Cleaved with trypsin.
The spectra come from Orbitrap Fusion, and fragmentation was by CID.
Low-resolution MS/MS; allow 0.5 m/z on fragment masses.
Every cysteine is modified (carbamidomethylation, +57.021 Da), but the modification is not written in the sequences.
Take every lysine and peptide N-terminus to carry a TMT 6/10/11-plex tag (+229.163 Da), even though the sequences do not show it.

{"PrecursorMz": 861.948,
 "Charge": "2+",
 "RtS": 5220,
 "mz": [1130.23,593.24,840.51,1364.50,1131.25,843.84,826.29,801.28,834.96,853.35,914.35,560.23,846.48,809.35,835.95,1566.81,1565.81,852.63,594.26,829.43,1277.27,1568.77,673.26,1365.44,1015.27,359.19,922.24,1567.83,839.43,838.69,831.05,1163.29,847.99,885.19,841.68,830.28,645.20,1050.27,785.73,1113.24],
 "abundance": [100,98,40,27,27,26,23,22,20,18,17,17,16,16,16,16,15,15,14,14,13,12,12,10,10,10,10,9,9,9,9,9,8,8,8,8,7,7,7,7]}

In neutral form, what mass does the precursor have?
(m/z − 1.00728) × 2 = 1721.881 Da.

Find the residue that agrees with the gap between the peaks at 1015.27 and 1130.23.
Observed difference: 114.96. Matching residue: aspartate (D). Residue mass: 115.03.

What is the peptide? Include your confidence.
ESNLQLTDFSPSR - 99%

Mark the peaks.
359.19 = y3 or b1, 560.23 = b3, 593.24 = y5, 594.26 = y5 iso1, 645.20 = a4, 673.26 = b4, 801.28 = b5, 809.35 = y7, 852.63 = prec-H2O²⁺, 914.35 = b6, 922.24 = y8, 1015.27 = b7, 1050.27 = y9, 1113.24 = b8-NH3, 1130.23 = b8, 1131.25 = b8 iso1, 1163.29 = y10, 1277.27 = y11 or b9, 1364.50 = y12 or b10

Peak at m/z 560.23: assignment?
The signal at m/z 560.23 corresponds to b3, namely the first 3 residues (ESN), charge 1+.

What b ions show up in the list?
b3, b4, b5, b6, b7 and b8.